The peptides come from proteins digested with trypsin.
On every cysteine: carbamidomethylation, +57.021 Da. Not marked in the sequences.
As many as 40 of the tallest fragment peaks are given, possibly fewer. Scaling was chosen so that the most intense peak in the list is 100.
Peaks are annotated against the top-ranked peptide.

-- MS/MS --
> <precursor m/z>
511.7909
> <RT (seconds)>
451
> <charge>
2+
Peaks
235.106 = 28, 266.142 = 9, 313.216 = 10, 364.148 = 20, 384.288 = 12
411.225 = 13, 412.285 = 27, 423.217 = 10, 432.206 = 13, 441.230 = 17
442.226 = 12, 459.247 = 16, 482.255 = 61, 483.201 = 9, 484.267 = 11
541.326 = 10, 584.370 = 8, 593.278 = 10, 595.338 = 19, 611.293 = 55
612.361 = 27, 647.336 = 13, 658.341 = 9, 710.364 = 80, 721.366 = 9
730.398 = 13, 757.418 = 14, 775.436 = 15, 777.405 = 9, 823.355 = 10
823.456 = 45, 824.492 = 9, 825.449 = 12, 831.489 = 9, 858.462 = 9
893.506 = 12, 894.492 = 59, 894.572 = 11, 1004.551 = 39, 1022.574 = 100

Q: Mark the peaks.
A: 235.106 is AY internal, 313.216 is b3, 364.148 is EAY internal, 411.225 is y3, 412.285 is b4, 482.255 is y4, 541.326 is b5, 584.370 is a6, 593.278 is y5-H2O, 595.338 is b6-NH3, 611.293 is y5, 612.361 is b6, 710.364 is y6, 757.418 is b7-H2O, 775.436 is b7, 823.456 is y7, 858.462 is b8-H2O, 894.492 is y8, 1022.574 is precursor

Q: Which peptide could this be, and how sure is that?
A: KALVEAYTK
Est. probability: 0.99

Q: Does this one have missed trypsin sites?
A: Yes, 1: after K1.

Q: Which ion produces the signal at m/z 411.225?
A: It is y3 at m/z 411.225: the last 3 residues (YTK), charge 1+.

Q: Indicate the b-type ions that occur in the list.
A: b3, b4, b5, b6 and b7.